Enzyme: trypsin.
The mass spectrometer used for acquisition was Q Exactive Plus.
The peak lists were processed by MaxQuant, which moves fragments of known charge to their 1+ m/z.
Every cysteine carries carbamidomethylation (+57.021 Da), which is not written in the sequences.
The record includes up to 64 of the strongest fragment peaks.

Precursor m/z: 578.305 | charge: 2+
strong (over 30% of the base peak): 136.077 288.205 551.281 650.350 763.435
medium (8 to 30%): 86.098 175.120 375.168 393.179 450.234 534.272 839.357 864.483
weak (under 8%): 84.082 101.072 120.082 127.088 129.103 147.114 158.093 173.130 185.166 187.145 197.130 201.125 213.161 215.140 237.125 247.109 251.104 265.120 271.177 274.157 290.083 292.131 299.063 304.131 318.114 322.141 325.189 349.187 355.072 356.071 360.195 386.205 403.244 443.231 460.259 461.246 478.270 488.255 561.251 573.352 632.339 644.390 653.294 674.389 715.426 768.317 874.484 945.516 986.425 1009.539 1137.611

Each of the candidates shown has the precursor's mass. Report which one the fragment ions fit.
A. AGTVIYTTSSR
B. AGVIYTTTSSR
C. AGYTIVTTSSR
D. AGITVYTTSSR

Candidate C.

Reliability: secure, 99%
Explained peaks: imm(L/I) 86.10, a2 101.07, imm(Y) 136.08, y1-NH3 158.09, VT-CO internal 173.13, y1 175.12, IV-CO internal 185.17, TI-CO internal 187.15, TI-H2O internal 197.13, VT internal 201.13, IV internal 213.16, TI internal 215.14, YT-CO internal 237.13, YT-H2O internal 247.11, YT internal 265.12, b3 292.13, GYT-H2O internal 304.13, GYT internal 322.14, y3 349.19, b4-H2O 375.17, b4 393.18, y4 450.23, b5-H2O 488.26, y10-NH3++ 534.27, y5 551.28, y6-H2O 632.34, y6 650.35, y7 763.44, y8 864.48, y9-H2O 1009.54